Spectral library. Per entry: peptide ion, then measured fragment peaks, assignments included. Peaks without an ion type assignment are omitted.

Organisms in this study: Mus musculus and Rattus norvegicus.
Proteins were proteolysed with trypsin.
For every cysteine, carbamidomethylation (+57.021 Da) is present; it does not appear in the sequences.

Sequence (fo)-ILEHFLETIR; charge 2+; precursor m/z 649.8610
102.055(10) = E immonium
110.071(76) = H immonium
120.081(7) = F immonium
175.118(27) = y1
197.127(7) = internal-TI-18
215.139(5) = internal-TI
227.176(7) = a2
243.133(7) = internal-LE
249.097(8) = internal-EH-18
255.169(31) = b2
257.138(7) = internal-HF-28
267.108(9) = internal-EH
285.134(9) = internal-HF
288.201(5) = y2
389.250(18) = y3
414.176(4) = internal-EHF
458.254(68) = y7^2
493.277(8) = a4
513.770(9) = y8-18^2
518.291(22) = y4
521.270(38) = b4
522.776(8) = y8^2
579.318(6) = y9^2
631.375(52) = y5
640.341(4) = a5
640.852(19) = p-18^2
668.340(13) = b5
778.443(100) = y6
781.419(5) = b6
910.457(7) = b7
915.501(71) = y7
993.500(5) = b8-18
1044.544(26) = y8
Posterior probability: 90%